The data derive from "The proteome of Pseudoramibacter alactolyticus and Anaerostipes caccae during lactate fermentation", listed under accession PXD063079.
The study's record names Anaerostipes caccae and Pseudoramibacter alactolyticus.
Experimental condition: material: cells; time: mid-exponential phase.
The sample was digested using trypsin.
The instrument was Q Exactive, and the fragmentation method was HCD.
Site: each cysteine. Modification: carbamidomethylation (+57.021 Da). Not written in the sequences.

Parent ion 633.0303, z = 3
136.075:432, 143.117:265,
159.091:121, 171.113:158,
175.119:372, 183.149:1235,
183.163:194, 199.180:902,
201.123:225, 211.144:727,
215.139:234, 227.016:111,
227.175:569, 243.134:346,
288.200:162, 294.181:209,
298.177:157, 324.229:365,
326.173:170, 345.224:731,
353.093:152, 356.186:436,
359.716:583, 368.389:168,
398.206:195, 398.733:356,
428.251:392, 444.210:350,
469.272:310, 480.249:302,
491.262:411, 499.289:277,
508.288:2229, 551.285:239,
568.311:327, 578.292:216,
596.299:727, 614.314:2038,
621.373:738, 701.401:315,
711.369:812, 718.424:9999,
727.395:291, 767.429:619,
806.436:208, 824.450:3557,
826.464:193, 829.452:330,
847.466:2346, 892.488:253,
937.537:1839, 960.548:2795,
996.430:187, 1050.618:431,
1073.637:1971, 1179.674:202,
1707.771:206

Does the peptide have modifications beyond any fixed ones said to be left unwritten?
Modifications to report: none.

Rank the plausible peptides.
GLKEADPILLEPIYGLR - almost certain, 99%

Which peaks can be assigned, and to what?
136.08  Y immonium
143.12  a2
171.11  b2
175.12  y1
183.15  int(PI-CO)
199.18  int(IL-CO)
211.14  int(PI)
215.14  int(LE-CO)
227.18  int(IL)
243.13  int(LE)
288.20  y2
324.23  int(PIL)
326.17  int(DPI)
345.22  y3
356.19  b7++
359.72  y6++
428.25  b4
444.21  int(KEAD)
469.27  b9++
491.26  y4-NH3
499.29  b5
508.29  y4
596.30  b6-H2O
614.31  b6
621.37  y5
701.40  y6-NH3
711.37  b7
718.42  y6
806.44  b8-H2O
824.45  b8
829.45  y7-H2O
847.47  y7
937.54  b9
960.55  y8
1050.62  b10
1073.64  y9
1179.67  b11